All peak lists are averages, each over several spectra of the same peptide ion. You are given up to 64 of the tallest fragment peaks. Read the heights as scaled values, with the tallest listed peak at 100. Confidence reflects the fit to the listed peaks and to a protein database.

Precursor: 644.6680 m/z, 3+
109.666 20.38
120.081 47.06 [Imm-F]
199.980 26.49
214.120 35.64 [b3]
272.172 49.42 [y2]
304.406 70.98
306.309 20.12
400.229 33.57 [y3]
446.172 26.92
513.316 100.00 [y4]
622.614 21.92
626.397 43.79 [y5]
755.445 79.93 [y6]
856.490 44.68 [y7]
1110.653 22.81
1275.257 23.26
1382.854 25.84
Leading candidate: VGGMAEIVGFN(+0.98)TELLQPR
ID confidence: 0.90
PTMs: deamidation on N11; Calculated monoisotopic mass: 1930.9822 Da; Bond coverage: 7 of 17; Taxon: Escherichia coli

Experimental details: The sample was obtained from Escherichia coli. How were the ions fragmented? By HCD.